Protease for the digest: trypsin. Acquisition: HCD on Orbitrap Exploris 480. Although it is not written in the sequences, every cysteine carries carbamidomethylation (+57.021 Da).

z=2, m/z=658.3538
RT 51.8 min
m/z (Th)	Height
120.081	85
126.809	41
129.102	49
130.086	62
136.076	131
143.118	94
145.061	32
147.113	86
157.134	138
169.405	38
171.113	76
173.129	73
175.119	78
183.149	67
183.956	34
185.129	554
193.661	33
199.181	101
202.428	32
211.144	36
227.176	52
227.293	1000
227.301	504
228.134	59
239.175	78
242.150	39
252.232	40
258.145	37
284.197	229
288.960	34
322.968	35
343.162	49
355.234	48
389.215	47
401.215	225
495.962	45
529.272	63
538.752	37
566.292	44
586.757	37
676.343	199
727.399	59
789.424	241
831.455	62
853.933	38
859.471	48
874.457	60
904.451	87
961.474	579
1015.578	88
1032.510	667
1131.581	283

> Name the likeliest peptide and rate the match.
IAVAGDLFQPER
ID confidence: 99%

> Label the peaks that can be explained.
120.081 immonium F | 143.118 internal-AV-CO | 157.134 a2+ | 171.113 internal-AV | 175.119 y1+ | 185.129 b2+ | 228.134 internal-VAG | 242.150 internal-AVA | 284.197 b3+ | 343.162 internal-VAGD | 355.234 b4+ | 389.215 internal-LFQ | 401.215 y3+ | 529.272 y4+ | 566.292 y10++ | 676.343 y5+ | 789.424 y6+ | 904.451 y7+ | 961.474 y8+ | 1032.510 y9+ | 1131.581 y10+